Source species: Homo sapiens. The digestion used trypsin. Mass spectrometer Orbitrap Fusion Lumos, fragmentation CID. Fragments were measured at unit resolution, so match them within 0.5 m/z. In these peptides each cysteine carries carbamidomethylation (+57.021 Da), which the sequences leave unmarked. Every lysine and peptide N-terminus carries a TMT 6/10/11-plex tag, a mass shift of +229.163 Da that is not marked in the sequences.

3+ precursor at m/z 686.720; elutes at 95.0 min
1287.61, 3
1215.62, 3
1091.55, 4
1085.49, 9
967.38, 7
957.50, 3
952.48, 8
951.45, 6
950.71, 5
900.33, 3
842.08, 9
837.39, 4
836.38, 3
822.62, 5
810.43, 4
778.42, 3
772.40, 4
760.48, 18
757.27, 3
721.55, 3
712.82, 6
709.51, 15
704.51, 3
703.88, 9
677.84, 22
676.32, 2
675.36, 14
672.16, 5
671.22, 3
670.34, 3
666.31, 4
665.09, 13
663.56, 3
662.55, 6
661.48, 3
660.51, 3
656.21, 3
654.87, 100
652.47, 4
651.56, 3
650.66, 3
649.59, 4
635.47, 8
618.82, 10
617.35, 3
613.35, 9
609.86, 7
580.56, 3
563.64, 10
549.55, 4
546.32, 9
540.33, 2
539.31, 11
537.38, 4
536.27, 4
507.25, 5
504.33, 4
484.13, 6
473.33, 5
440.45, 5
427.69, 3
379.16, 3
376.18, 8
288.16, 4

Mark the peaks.
376.18 = y1 +K | 539.31 = y2 +Y | 652.47 = y3 +L | 709.51 = y4 +G | 822.62 = y5 +I | 1091.55 = y8 +PTA | 546.32 = y8 2+ | 651.56 = y10 2+ +PL | 757.27 = b4 | 967.38 = b6 +PL | 618.82 = b9 2+ +PTA | 675.36 = b10 2+ +I | 703.88 = b11 2+ +G | 760.48 = b12 2+ +L | 842.08 = b13 2+ +Y | 635.47 = y3-NH3 | 836.38 = b5-H2O | 540.33 = y2 iso1

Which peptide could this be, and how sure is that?
HM[Oxidation]DQPLPTAIGLYK
How sure: 0.99
Other possibilities: none found

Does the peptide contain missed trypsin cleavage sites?
Count: 0.

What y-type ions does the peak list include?
y1, y2, y3, y4, y5, y8 and y10.